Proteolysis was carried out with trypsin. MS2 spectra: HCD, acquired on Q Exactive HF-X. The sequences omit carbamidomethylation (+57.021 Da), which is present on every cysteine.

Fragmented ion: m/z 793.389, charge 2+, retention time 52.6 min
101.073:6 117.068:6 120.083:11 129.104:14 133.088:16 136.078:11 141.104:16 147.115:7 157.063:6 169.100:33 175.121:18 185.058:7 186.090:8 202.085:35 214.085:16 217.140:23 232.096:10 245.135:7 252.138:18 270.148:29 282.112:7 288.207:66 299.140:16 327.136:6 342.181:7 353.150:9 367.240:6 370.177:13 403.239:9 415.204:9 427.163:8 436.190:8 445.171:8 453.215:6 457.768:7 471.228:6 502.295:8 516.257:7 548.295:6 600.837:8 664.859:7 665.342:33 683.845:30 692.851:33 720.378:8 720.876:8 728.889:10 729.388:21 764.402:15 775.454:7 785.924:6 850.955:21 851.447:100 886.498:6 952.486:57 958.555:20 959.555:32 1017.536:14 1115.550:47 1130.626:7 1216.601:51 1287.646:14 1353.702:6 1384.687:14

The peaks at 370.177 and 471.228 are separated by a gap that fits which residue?
The gap is 101.051, which matches threonine (T), residue mass 101.048.

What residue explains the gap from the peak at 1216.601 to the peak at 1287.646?
The gap is 71.045, which matches alanine (A), residue mass 71.037.

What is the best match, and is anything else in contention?
SNPATYTSVFDDIR [secure, 99%]

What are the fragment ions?
y2 at 288.207, y8 at 952.486, y10 at 1216.601, y9 at 1115.550, b2 at 202.085, y12++ at 692.851, internal-PA at 169.100, y12-H2O++ at 683.845, internal-PAT at 270.148, y1 at 175.121, internal-PAT-H2O at 252.138, internal-PA-CO at 141.104, b3 at 299.140, y6 at 764.402, y12 at 1384.687, y11 at 1287.646, b4 at 370.177, Imm-F at 120.083, Imm-Y at 136.078, y3 at 403.239, b4-NH3 at 353.150, b3-NH3 at 282.112, b2-NH3 at 185.058, a4 at 342.181, b5-H2O at 453.215, b5 at 471.228

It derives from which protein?
UvrABC system protein A (uvrA, A0A2R7ZYT8, Carnobacterium divergens), residues 697 to 710.

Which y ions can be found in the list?
y1, y2, y3, y6, y8, y9, y10, y11 and y12.

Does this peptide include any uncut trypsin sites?
No, none.